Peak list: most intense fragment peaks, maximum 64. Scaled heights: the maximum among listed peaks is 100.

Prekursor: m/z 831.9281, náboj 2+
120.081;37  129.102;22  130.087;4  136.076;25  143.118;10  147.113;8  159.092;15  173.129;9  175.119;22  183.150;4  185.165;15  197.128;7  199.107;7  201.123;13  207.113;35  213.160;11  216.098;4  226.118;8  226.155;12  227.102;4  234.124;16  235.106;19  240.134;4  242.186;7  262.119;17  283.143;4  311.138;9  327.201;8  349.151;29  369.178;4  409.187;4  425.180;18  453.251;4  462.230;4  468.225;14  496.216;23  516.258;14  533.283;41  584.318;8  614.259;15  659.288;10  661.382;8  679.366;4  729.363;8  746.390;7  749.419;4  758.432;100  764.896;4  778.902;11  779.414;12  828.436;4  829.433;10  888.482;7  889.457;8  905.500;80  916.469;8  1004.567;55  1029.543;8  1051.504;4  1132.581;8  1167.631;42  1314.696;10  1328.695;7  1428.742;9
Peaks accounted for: [(175.12, "y1"), (533.28, "y4"), (661.38, "y5"), (758.43, "y6"), (905.50, "y7"), (453.25, "y7²⁺"), (1004.57, "y8"), (1167.63, "y9"), (584.32, "y9²⁺"), (1314.70, "y10"), (1428.74, "y11"), (235.11, "b2"), (349.15, "b3"), (496.22, "b4"), (659.29, "b5"), (516.26, "y4-NH3"), (888.48, "y7-NH3"), (207.11, "a2"), (468.23, "a4"), (226.16, "PK internal"), (234.12, "FN-CO internal"), (262.12, "FN internal"), (283.14, "FY-CO internal"), (311.14, "FY internal"), (409.19, "FNF internal"), (425.18, "NFY internal"), (120.08, "imm. F"), (136.08, "imm. Y")]
Plausible peptides:
- SFNFYVFPKPFNR (confidence 99%)
Elemental formula: C83H111N19O18; Monoisotopic mass: 1661.8354 Da; Precursor error: +3.7 ppm; Intensity explained: 70%; Protein: Poly(A)-specific ribonuclease PARN (PARN, O95453); Taxon: Homo sapiens; Neutral mass: 1661.842 Da; Residues the ladder does not order: S1-F2, P10-N12

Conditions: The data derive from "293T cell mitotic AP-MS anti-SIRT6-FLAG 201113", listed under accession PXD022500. Organism(s): Homo sapiens. Conditions of this sample: strain: HEK293T; material: cells; treatment: paclitaxel (mitotic arrest); time: mitosis; medium: DMEM with 10% fetal bovine serum; extract: anti-FLAG immunoprecipitation, in-gel digest. Enzymatic digestion was performed using trypsin. Run on Q Exactive HF, fragmented with HCD.